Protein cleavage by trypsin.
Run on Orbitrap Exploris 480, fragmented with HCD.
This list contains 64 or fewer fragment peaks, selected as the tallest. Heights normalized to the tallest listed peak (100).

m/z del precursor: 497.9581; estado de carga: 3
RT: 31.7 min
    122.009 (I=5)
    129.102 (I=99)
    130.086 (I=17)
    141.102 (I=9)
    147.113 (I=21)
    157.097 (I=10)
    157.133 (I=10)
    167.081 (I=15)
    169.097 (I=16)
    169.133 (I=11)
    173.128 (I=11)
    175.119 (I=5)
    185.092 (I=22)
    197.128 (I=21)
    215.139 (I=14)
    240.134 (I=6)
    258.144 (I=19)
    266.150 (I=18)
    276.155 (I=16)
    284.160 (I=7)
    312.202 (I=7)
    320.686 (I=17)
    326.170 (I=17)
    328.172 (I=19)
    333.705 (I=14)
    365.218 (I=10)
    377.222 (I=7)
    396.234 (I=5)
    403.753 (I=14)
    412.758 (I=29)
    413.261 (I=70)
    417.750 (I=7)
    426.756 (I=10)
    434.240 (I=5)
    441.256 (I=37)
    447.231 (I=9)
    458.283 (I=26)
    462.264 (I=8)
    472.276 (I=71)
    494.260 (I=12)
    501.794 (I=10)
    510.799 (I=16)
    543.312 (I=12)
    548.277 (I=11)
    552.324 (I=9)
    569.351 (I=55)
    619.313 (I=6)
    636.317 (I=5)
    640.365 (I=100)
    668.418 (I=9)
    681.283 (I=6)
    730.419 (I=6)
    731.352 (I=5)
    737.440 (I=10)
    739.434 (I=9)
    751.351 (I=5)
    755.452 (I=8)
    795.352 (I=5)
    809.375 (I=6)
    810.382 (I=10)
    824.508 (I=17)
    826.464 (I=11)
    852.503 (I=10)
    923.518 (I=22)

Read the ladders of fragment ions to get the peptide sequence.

The 3+ precursor at m/z 497.9581 corresponds to a neutral mass of 1490.852 Da.

The y ions, taken from the C-terminus, build up from water plus a proton (19.018):
y1 147.113: +128.095 = K
y2 276.155: +129.042 = E
y4 472.276: +196.121 = possibly P + V
y5 543.312: +71.036 = A
y6 640.365: +97.053 = P
y7 739.434: +99.069 = V
y8 826.464: +87.030 = S
y9 923.518: +97.054 = P
MH+ - last y ion: 568.34 = unidentified residues

b series, N-terminal end first, starting from the mass of a proton (1.007):
b(n) 328.172: +327.165 = unidentified residues
b(n) 441.256: +113.084 = L/I
b(n) 569.351: +128.095 = K
b(n) 852.503: +283.152 = possibly P + W

Reading, N- to C-terminus: <327.165>LKPSVPA<196.121>EK (unresolved stretches are given as masses). L = Leu or Ile.

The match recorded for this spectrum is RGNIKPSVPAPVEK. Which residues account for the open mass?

The gap of 327.165 is RGN, calculated 327.166.
The gap of 196.121 is PV, calculated 196.121.
Whole peptide: calculated 1490.857 Da, measured 1490.852.

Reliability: confident, 99%
Ions assigned: [(129.10, "y1-H2O"), (130.09, "y1-NH3"), (141.10, "internal PA-CO"), (147.11, "y1"), (157.10, "internal PS-CO"), (167.08, "internal PS-H2O"), (169.10, "internal PA"), (169.13, "internal VP-CO"), (185.09, "internal PS"), (197.13, "internal VP"), (258.14, "y2-H2O"), (266.15, "internal PAP"), (276.16, "y2"), (284.16, "internal PSV"), (320.69, "y6^2+"), (326.17, "internal PVE"), (328.17, "b3"), (333.71, "b6^2+"), (365.22, "internal VPAP"), (377.22, "b7^2+"), (413.26, "a4"), (417.75, "b8-H2O^2+"), (426.76, "b8^2+"), (441.26, "b4"), (462.26, "y9^2+"), (472.28, "y4"), (494.26, "internal PAPVE"), (501.79, "b10-H2O^2+"), (510.80, "b10^2+"), (543.31, "y5"), (552.32, "b5-NH3"), (569.35, "b5"), (640.37, "y6"), (739.43, "y7"), (824.51, "a8"), (826.46, "y8"), (852.50, "b8"), (923.52, "y9")]